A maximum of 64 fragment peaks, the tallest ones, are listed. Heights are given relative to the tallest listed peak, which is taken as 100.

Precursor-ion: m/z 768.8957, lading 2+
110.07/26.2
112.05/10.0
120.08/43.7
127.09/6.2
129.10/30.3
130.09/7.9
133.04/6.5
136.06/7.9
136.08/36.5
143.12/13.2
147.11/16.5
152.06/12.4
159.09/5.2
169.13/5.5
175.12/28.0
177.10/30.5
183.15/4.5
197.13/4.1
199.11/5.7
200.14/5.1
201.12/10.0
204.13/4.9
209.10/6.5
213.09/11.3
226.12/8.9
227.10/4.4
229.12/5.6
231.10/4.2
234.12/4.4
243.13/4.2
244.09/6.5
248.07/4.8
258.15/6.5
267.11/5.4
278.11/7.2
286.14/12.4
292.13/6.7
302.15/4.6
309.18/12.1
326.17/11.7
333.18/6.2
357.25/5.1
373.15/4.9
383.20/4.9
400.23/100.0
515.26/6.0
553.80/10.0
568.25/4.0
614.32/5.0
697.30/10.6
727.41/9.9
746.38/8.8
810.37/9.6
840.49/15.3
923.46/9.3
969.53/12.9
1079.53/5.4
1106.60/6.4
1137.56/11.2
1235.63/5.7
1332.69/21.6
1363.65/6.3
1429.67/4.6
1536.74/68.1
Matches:
#1 (+57.02)-FPEHELIVDPQR, moderate, 80%
Neutral mass: 1535.777 Da
What each peak is: y3 = 400.23; imm. F = 120.08; a1 = 177.10; y1 = 175.12; imm. H = 110.07; y11 = 1332.69; y7 = 840.49; y8 = 969.53; DP internal = 213.09; b9 = 1137.56; b5 = 697.30; y9²⁺ = 553.80; y6 = 727.41; b6 = 810.37; b7 = 923.46; PQ internal = 226.12; y9 = 1106.60; y4 = 515.26; PE-CO internal = 199.11; y10 = 1235.63; EH internal = 267.11; y5 = 614.32; y3-NH3 = 383.20; b2 = 302.15; PE internal = 227.10; EL internal = 243.13; b4 = 568.25

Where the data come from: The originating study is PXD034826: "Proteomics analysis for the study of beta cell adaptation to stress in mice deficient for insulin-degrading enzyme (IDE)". This sample is of Mus musculus origin. Recorded for this sample: strain: NOD; material: pancreatic islets. The proteins were cleaved with trypsin. Instrument for these spectra: timsTOF. Note that fragments of known charge are reported as if singly charged.